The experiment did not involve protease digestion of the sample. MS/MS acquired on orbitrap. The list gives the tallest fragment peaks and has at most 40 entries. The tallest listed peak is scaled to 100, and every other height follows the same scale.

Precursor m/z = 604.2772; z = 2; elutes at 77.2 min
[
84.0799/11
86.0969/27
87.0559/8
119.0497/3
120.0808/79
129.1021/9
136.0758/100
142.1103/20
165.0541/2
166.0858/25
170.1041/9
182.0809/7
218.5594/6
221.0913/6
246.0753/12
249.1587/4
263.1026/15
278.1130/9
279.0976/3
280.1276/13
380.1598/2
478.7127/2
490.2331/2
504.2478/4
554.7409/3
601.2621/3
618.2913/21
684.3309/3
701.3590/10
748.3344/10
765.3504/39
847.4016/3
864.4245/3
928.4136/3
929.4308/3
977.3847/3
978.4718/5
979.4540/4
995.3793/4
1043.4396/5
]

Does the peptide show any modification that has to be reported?
Yes. The peptide carries the following: oxidation on M2.

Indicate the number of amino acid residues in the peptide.
The peptide has 9 residues.

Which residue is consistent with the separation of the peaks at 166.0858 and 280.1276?
The step is 114.0418; asparagine (N) has residue mass 114.0429 and matches it.

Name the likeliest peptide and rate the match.
KM(+15.99)LDNFYNF, probability 99%

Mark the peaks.
84.0799: K-NH3 immonium | 86.0969: L/I immonium | 87.0559: N immonium | 120.0808: F immonium | 136.0758: Y immonium | 166.0858: y1 | 263.1026: y2-NH3 | 278.1130: int. YN | 280.1276: y2 | 504.2478: b4 | 601.2621: b5-NH3 | 618.2913: b5 | 701.3590: b6-CH4SO | 748.3344: b6-NH3 | 765.3504: b6 | 864.4245: b7-CH4SO | 928.4136: b7